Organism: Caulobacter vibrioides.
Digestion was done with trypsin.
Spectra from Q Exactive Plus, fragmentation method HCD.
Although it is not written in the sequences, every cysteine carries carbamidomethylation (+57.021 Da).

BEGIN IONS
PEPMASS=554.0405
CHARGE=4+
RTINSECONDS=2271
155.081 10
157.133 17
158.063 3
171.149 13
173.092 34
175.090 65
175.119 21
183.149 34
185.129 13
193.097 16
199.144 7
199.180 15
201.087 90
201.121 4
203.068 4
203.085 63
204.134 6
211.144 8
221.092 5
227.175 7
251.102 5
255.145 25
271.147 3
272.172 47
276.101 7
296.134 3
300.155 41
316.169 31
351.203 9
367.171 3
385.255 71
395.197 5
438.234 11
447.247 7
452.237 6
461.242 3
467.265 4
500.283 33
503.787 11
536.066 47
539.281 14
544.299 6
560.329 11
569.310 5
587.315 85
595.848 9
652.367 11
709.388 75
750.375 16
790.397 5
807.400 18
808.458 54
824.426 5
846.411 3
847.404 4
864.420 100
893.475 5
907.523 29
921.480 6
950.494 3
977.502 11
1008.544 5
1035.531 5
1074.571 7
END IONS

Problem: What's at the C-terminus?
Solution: Arginine, symbol R.

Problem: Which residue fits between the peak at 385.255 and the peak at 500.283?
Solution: Here the gap is 115.028, a match for aspartate (D) with its residue mass of 115.027.

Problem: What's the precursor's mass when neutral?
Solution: 2212.133 Da, i.e. (m/z − 1.00728) × 4.

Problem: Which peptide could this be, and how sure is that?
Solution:
1. MALLGTHAKDTPIGGYSDIPR, confident

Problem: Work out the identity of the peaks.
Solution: y1 = 175.119; y2 = 272.172; y3 = 385.255; y4 = 500.283; y6 = 750.375; y7 = 807.400; y8 = 864.420; y9 = 977.502; b2 = 203.085; b3 = 316.169; y2-NH3 = 255.145; y7-H2O²⁺ = 395.197; y8-H2O = 846.411; b6-H2O = 569.310; a2 = 175.090; internal AL-CO = 157.133; internal PI-CO = 183.149; internal AL = 185.129; internal GY-CO = 193.097; internal LL-CO = 199.180; internal SD = 203.068; internal PI = 211.144; internal GY = 221.092; internal LL = 227.175; internal YS = 251.102; internal GTH = 296.134; internal GTHA = 367.171

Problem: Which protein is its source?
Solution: beta-glucosidase (CCNA_03149, A0A0H3CBJ4), residues 467 to 487.